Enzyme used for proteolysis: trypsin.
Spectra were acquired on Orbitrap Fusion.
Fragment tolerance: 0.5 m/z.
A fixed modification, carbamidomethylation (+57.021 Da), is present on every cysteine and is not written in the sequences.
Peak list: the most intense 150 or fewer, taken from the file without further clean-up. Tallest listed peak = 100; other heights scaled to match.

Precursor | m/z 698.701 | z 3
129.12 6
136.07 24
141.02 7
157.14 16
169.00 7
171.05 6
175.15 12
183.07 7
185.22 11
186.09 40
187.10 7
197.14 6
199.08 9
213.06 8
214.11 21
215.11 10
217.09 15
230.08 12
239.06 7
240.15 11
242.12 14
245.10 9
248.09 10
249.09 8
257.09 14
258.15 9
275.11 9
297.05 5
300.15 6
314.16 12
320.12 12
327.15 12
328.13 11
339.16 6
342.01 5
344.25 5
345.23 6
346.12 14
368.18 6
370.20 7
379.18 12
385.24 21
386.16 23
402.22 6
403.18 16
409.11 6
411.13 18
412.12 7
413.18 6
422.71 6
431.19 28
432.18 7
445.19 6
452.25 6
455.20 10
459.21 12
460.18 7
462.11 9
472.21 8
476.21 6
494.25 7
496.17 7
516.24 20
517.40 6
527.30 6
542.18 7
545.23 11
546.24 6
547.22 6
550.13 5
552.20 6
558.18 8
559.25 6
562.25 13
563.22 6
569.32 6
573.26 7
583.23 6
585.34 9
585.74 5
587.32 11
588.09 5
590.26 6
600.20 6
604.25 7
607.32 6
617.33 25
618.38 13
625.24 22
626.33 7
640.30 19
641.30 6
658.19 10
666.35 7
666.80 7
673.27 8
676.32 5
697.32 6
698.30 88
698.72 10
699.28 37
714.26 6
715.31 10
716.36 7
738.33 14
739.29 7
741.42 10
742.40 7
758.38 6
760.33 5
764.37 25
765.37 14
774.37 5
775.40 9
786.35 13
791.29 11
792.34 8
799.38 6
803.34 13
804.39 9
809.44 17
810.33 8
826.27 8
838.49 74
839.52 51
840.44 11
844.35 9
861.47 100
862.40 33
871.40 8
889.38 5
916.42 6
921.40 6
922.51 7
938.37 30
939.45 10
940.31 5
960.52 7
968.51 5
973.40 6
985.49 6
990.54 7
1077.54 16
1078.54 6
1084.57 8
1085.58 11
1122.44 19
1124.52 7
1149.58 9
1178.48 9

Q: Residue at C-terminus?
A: The residue is lysine (K).

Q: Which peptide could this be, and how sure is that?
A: {"NVIQQGYLTSEPFTIQQK": 0.99}

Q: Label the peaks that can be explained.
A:
m/z 136.07: immonium Y
m/z 186.09: a2
m/z 214.11: b2
m/z 257.09: y2-H2O
m/z 275.11: y2
m/z 327.15: b3
m/z 386.16: y3-NH3
m/z 403.18: y3
m/z 431.19: y7^2
m/z 455.20: b4
m/z 516.24: y4
m/z 517.40: y4 iso1
m/z 583.23: b5
m/z 617.33: y5
m/z 618.38: y5 iso1
m/z 640.30: b6
m/z 641.30: b6 iso1
m/z 764.37: y6
m/z 765.37: y6 iso1
m/z 775.40: a7
m/z 786.35: b7-NH3
m/z 803.34: b7
m/z 861.47: y7
m/z 862.40: y7 iso1
m/z 916.42: b8
m/z 1077.54: y9
m/z 1078.54: y9 iso1
m/z 1178.48: y10

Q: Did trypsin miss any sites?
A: None present.

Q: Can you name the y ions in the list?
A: y2, y3, y4, y5, y6, y7, y9 and y10.

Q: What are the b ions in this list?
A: b2, b3, b4, b5, b6, b7 and b8.